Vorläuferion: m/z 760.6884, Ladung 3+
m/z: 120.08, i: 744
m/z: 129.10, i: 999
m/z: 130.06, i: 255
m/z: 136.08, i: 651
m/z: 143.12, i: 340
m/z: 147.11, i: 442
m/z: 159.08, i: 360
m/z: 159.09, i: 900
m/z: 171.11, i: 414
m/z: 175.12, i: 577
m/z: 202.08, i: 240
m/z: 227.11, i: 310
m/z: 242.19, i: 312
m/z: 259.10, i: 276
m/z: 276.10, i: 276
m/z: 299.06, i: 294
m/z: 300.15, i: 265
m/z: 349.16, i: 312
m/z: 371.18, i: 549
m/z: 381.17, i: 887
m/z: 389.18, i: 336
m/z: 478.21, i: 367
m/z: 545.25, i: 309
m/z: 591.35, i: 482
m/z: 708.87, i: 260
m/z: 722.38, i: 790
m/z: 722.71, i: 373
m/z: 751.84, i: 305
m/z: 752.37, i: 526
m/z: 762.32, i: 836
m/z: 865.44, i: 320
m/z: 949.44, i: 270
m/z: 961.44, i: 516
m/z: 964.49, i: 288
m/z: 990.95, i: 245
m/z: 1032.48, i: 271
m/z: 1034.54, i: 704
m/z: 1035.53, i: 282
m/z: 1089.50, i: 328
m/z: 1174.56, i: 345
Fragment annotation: 175.12: y1 | 349.16: y2 | 478.21: y3 | 381.17: y6(2+) | 961.44: y8 | 1032.48: y9 | 990.95: y18(2+) | 171.11: b2 | 300.15: b3 | 949.44: b9 | 143.12: a2
Sequences that fit:
1) IGEPGQTHEDLAASLPADEC[+71.0371]R [low]

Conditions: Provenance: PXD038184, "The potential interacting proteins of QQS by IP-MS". Sample origin: Arabidopsis thaliana. Experimental condition: material: anthers; time: flower stage 12-15; extract: immunoprecipitate. Digestion of the proteins employed trypsin. Note that the data were acquired on LTQ with HCD fragmentation.